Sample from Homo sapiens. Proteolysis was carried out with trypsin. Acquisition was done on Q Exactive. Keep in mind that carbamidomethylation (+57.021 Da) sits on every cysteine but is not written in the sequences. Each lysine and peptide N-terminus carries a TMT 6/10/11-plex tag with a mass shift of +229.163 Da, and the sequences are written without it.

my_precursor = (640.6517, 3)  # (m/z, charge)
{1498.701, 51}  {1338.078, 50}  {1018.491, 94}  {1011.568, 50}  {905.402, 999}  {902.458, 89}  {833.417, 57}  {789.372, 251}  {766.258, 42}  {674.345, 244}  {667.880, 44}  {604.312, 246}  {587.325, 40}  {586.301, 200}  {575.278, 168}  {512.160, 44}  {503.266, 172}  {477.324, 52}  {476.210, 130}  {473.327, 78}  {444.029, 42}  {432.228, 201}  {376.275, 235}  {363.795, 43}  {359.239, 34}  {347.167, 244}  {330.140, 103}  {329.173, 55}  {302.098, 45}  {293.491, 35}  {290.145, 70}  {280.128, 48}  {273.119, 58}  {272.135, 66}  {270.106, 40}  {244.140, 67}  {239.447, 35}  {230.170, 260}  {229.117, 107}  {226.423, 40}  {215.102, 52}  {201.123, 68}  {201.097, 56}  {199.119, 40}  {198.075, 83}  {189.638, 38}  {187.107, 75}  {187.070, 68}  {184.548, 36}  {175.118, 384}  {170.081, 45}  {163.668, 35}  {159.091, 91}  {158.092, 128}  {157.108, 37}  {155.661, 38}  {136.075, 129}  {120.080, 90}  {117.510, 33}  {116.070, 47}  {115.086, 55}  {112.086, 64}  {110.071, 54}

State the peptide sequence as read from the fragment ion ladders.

Taking the precursor at m/z 640.6517 with its charge of 3+, we get a neutral mass of 1918.933 Da.

We read the y series from the C-terminus, starting from water plus a proton (19.018):
y1 175.118: +156.100 = R
y2 290.145: +115.027 = possibly D
y3 347.167: +57.022 = G
y4 476.210: +129.043 = E
y5 575.278: +99.068 = V
y6 674.345: +99.067 = V
y7 789.372: +115.027 = D
y8 902.458: +113.086 = L/I
Delta (MH+ - last y): 1017.48 = a gap, not read here

Starting from a proton (1.007), the b series reads from the N-terminus:
b2 432.228: +431.221 = possibly A + M, or D + S, after taking off the terminal +229.16
b3 503.266: +71.038 = A
b4 604.312: +101.046 = T
b? 905.402: +301.090 = possibly D + W
b? 1018.491: +113.089 = L/I

Partial sequence: [gap 431.221]AT[gap 301.090]LLDVVEG[gap 115.027]R. Leu and Ile weigh the same, so both are written L.

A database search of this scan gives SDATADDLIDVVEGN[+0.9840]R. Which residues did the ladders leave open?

Gap 431.221 -> [+229.1629]-SD (431.222)
Gap 301.090 -> ADD (301.091)
Gap 115.027 -> N[+0.9840] (115.027)
Total: 1918.932 Da calculated, 1918.933 Da from the precursor.

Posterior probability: 99%
Marked peaks: 112.086 (imm R-NH3); 157.108 (y1-H2O+); 158.092 (y1-NH3+); 175.118 (y1+); 187.070 (int. DA); 187.107 (int. DV-CO); 201.123 (int. DL-CO); 215.102 (int. DV); 229.117 (int. DL); 230.170 (tag ion); 272.135 (y2-H2O+); 273.119 (y2-NH3+); 290.145 (y2+); 302.098 (int. ADD); 330.140 (y3-NH3+); 347.167 (y3+); 432.228 (b2+); 476.210 (y4+); 503.266 (b3+); 575.278 (y5+); 586.301 (b4-H2O+); 604.312 (b4+); 674.345 (y6+); 789.372 (y7+); 902.458 (y8+); 905.402 (b7+); 1018.491 (b8+)